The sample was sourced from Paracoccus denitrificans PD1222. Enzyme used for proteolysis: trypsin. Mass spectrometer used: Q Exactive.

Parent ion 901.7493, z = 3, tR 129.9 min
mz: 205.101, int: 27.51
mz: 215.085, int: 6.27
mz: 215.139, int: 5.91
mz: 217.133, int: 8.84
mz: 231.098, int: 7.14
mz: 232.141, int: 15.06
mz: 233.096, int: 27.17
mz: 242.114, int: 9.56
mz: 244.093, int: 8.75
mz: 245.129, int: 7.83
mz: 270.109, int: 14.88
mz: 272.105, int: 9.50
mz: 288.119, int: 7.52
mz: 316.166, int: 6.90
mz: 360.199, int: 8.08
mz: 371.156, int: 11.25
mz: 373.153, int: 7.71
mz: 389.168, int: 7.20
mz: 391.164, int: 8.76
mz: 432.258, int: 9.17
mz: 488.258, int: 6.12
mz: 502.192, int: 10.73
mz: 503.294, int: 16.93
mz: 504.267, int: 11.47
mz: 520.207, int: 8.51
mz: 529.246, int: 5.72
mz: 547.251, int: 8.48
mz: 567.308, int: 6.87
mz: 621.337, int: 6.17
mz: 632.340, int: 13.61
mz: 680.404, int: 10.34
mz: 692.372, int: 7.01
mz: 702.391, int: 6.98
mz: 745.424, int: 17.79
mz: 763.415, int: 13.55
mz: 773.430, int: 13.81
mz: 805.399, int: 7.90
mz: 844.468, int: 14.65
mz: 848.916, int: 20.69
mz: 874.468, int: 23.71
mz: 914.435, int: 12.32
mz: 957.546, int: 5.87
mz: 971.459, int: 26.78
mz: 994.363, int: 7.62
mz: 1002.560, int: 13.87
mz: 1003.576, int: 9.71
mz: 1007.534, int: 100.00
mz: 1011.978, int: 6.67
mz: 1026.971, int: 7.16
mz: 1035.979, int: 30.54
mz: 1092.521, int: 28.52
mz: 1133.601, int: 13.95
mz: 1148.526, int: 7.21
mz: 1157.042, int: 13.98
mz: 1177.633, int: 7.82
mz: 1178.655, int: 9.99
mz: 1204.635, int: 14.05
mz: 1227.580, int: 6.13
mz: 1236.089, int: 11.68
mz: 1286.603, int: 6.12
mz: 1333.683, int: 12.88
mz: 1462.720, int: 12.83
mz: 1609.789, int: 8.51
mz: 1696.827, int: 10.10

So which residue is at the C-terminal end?
Arginine (R)

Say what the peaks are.
205.10 -> a2; 215.09 -> b2-18; 231.10 -> internal TE; 232.14 -> y2; 233.10 -> b2; 244.09 -> internal EN; 270.11 -> internal GTE-18; 272.11 -> b3-18; 288.12 -> internal GTE; 373.15 -> b4-18; 389.17 -> internal TGTE; 391.16 -> b4; 432.26 -> y4; 502.19 -> b5-18; 503.29 -> y5; 520.21 -> b5; 567.31 -> y10^2; 632.34 -> y6; 745.42 -> y7; 805.40 -> y14^2; 848.92 -> y15^2; 874.47 -> y8; 914.44 -> y16^2; 971.46 -> y17^2; 1002.56 -> y9; 1026.97 -> y18-18^2; 1035.98 -> y18^2; 1092.52 -> y19^2; 1133.60 -> y10; 1148.53 -> y20-17^2; 1157.04 -> y20^2; 1204.64 -> y11; 1236.09 -> y22^2; 1286.60 -> y23^2; 1333.68 -> y12; 1462.72 -> y13; 1609.79 -> y14; 1696.83 -> y15

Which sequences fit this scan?
MTGTEIENMSFEEAMKELEATVGR [very high, 99%]

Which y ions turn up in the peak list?
y2, y4, y5, y6, y7, y8, y9, y10, y11, y12, y13, y14, y15, y16, y17, y18, y19, y20, y22 and y23.

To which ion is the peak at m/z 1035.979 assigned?
At m/z 1035.979 the ion is y18^2, which denotes the last 18 residues (ENMSFEEAMKELEATVGR), charge 2+.

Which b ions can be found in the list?
b2, b4 and b5.

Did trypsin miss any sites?
1 altogether: after K16.